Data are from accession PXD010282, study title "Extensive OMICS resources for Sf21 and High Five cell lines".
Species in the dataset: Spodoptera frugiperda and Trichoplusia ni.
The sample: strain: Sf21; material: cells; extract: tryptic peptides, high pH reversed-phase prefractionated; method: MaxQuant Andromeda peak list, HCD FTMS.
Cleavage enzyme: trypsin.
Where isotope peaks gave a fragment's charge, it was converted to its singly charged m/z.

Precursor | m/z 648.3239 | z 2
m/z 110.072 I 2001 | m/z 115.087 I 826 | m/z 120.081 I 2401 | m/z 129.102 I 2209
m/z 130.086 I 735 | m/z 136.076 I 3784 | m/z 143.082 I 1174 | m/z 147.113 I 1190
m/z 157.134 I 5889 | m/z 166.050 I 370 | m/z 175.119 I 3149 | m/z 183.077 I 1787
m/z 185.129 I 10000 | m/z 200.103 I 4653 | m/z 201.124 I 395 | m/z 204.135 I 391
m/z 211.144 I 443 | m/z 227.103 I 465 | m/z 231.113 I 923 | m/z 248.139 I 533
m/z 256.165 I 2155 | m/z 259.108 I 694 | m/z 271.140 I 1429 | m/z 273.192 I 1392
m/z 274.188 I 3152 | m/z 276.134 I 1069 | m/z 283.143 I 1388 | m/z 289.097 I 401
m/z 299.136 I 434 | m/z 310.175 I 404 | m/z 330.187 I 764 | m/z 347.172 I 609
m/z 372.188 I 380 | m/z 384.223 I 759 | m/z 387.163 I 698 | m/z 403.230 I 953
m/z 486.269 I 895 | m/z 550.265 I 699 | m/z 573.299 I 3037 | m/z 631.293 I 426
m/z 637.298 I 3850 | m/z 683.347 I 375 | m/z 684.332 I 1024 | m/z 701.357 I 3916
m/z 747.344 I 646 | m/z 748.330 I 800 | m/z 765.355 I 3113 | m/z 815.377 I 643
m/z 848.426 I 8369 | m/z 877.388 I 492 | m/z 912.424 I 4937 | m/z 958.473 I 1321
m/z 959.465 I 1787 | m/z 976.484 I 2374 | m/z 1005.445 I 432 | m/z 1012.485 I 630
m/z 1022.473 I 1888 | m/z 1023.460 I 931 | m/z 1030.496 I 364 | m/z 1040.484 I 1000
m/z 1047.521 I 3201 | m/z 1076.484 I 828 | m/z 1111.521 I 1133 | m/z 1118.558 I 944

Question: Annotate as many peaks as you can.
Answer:
ion	m/z
y1	175.119
y2	274.188
y3	403.230
y4	550.265
y5	637.298
y6	765.355
y7	912.424
y8	1040.484
y9	1111.521
b2	185.129
b3	256.165
b4	384.223
y4-CH4SO	486.269
y5-CH4SO	573.299
y6-CH4SO	701.357
y6-H2O	747.344
y6-NH3	748.330
y7-CH4SO	848.426
y8-CH4SO	976.484
y8-NH3	1023.460
y9-CH4SO	1047.521
y10-CH4SO	1118.558
a2	157.134
int(AA-CO)	115.087
int(AA)	143.082
int(AQ)	200.103
int(QF-CO)	248.139
int(AAQ)	271.140
int(QF)	276.134
int(AQF)	347.172
F immonium	120.081

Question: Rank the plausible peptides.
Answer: LAAQFQSM(ox)EVR (99%)

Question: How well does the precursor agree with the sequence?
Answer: The computed m/z is 648.3243; the error is therefore -0.6 ppm.

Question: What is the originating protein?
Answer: Ras-related GTP-binding protein A (LOC118262498, A0A2H1V3R7, Spodoptera frugiperda), residues 240 to 250 (shared; other genes: 1).

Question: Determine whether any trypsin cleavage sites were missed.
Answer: None.

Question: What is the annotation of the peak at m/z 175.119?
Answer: The annotation at m/z 175.119 is y1, which stands for the last residue (R), charge 1+.